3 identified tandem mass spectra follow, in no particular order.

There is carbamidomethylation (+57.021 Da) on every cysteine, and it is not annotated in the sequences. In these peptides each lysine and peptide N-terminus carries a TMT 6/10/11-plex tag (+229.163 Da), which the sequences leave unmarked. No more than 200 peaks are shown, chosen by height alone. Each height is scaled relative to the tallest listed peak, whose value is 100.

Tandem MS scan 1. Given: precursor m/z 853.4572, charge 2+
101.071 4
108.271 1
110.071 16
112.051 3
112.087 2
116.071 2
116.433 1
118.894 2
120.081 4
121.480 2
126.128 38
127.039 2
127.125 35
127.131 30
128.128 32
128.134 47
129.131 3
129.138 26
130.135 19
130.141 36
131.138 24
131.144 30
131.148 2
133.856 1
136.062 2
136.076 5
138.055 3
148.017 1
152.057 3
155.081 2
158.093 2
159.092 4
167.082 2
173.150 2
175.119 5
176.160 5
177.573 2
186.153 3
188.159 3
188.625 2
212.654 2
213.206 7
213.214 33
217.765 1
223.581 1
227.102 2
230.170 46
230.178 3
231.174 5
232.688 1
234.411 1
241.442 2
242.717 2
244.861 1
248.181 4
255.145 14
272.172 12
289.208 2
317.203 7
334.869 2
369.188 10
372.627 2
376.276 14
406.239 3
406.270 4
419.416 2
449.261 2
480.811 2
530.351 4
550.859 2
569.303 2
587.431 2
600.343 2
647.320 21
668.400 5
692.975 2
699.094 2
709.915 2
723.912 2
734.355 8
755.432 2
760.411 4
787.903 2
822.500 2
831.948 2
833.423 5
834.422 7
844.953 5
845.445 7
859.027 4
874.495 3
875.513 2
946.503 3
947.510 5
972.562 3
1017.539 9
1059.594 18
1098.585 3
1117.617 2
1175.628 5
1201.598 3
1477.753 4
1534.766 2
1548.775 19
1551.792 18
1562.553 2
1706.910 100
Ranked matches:
1. STNDSVLAVGFNPR (0.99)
PTMs: only the fixed ones
Calculated monoisotopic mass: 1704.8998 Da
Matched intensity: 57%
From protein: Echinoderm microtubule-associated protein-like 3 (EML3, Q32P44)
Measured neutral mass: 1704.900 Da
Ions assigned:
y1	175.119
y2	272.172
y7	760.411
y9	972.562
y10	1059.594
b1	317.203
b4	647.320
b5	734.355
b6	833.423
b7	946.503
b8	1017.539
y1-NH3	158.093
y2-NH3	255.145
y3-NH3	369.188
a1	289.208
immonium R-NH3	112.087
immonium F	120.081
cleaved tag	230.170
reporter ion	126.128
reporter ion	127.125
reporter ion	127.131
reporter ion	128.128
reporter ion	128.134
reporter ion	129.131
reporter ion	129.138
reporter ion	130.135
reporter ion	130.141
reporter ion	131.138
reporter ion	131.144
reporter ion	131.148
cleaved tag 13C	231.174

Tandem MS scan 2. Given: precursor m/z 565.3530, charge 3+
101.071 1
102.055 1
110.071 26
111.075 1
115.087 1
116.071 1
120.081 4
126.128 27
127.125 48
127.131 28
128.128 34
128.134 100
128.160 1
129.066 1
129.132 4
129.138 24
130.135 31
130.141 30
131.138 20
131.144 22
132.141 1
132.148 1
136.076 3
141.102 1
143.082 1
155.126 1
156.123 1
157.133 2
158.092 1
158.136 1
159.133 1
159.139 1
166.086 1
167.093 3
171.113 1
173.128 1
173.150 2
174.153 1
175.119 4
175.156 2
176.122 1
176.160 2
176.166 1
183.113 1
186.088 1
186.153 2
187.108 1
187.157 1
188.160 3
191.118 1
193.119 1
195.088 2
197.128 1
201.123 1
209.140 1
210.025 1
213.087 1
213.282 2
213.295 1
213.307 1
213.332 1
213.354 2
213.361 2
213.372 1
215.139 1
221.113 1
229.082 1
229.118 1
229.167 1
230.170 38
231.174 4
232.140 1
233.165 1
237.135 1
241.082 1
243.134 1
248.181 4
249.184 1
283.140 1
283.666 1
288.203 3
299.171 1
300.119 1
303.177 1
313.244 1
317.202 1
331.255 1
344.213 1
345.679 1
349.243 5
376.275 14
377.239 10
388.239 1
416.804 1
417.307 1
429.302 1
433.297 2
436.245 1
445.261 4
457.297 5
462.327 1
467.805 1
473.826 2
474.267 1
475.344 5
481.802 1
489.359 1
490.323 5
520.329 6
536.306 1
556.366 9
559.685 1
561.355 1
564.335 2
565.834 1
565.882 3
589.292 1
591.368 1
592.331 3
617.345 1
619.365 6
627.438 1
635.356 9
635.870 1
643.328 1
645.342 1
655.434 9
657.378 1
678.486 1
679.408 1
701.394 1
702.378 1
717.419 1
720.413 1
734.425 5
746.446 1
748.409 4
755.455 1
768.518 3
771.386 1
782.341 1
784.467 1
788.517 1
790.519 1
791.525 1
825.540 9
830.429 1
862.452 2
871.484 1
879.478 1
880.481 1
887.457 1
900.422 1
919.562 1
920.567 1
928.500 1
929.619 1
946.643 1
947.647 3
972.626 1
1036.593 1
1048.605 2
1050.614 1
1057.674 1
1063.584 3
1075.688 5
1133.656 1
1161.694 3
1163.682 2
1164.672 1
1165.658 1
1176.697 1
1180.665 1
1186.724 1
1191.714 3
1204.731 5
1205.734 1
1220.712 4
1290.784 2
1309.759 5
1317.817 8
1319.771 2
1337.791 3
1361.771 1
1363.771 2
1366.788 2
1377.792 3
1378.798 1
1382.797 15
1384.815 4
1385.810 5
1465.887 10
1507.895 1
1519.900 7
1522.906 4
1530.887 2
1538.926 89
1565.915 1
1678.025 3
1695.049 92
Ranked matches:
1. FLEENKVK (0.90)
PTMs: only the fixed ones
Calculated monoisotopic mass: 1693.0383 Da
Matched intensity: 51%
From protein: Arfaptin-1 (ARFIP1, P53367)
Measured neutral mass: 1693.037 Da
Ions assigned:
y1	376.275
y2	475.344
y3^2	416.804
y4	946.643
y4^2	473.826
y5	1075.688
y6	1204.731
y7	1317.817
b1	377.239
b2	490.323
b3	619.365
b4	748.409
b5	862.452
y4-NH3	929.619
y5-H2O	1057.674
y6-H2O	1186.724
a1	349.243
a2	462.327
a3	591.368
a4	720.413
immonium E	102.055
immonium F	120.081
cleaved tag	230.170
reporter ion	126.128
reporter ion	127.125
reporter ion	127.131
reporter ion	128.128
reporter ion	128.134
reporter ion	129.132
reporter ion	129.138
reporter ion	130.135
reporter ion	130.141
reporter ion	131.138
reporter ion	131.144
reporter ion 13C	132.141
reporter ion 13C	132.148
cleaved tag 13C	231.174
y6 13C	1205.734

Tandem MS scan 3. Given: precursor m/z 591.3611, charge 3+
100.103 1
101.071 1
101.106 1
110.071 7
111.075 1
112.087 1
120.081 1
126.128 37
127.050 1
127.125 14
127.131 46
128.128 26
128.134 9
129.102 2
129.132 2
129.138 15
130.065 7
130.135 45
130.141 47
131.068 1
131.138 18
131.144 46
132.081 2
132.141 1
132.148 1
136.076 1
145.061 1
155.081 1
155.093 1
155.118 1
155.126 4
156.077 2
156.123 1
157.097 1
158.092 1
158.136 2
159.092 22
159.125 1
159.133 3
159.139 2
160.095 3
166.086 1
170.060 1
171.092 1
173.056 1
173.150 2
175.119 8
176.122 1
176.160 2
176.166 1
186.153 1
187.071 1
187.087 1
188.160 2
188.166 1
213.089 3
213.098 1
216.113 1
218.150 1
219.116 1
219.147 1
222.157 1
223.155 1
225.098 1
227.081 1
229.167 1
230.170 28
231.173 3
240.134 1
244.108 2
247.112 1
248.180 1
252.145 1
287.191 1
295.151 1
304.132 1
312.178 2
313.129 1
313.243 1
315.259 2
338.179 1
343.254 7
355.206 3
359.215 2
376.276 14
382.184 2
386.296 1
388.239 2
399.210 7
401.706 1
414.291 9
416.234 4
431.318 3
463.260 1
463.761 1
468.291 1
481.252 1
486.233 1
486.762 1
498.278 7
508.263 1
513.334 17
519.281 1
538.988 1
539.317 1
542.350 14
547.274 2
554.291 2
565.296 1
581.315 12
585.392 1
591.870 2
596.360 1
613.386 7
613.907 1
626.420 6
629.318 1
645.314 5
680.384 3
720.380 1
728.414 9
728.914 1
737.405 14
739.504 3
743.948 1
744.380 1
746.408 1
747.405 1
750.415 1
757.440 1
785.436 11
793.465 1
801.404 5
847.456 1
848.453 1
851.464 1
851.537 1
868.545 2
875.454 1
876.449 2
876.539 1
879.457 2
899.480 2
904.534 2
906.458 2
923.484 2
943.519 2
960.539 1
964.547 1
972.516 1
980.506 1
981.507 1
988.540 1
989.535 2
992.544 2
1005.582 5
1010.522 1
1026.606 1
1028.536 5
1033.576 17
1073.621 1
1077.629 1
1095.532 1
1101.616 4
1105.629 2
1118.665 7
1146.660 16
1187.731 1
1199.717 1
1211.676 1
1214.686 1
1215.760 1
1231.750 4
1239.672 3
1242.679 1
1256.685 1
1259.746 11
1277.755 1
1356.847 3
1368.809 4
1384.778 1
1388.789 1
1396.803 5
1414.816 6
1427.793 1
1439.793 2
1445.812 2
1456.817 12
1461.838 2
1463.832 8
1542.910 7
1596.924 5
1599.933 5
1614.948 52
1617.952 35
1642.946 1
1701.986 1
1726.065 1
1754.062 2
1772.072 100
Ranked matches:
1. GEMKELLHK (0.99)
PTMs: only the fixed ones
Calculated monoisotopic mass: 1771.0635 Da
Matched intensity: 57%
From protein: Protein S100-A2 (S100A2, P29034)
Measured neutral mass: 1771.061 Da
Ions assigned:
y1	376.276
y2	513.334
y3	626.420
y4	739.504
y5	868.545
y7	1356.847
b1	287.191
b2	416.234
b3	547.274
b4	904.534
b5	1033.576
b6	1146.660
b7	1259.746
b8	1396.803
a2	388.239
a3	519.281
a4	876.539
a5	1005.582
a6	1118.665
a7	1231.750
a8	1368.809
parent	1772.072
immonium H	110.071
cleaved tag	230.170
reporter ion	126.128
reporter ion	127.125
reporter ion	127.131
reporter ion	128.128
reporter ion	128.134
reporter ion	129.132
reporter ion	129.138
reporter ion	130.135
reporter ion	130.141
reporter ion	131.138
reporter ion	131.144
immonium H 13C	111.075
reporter ion 13C	132.141
reporter ion 13C	132.148
cleaved tag 13C	231.173

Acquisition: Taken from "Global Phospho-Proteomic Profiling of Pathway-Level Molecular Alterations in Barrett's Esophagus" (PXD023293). The sample was sourced from Homo sapiens. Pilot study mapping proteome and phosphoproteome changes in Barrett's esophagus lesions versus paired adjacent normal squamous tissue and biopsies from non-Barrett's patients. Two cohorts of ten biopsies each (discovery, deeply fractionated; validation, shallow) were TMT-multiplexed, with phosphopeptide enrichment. Protease: trypsin. Source instrument: Q Exactive HF-X. Where isotope peaks gave a fragment's charge, it was converted to its singly charged m/z.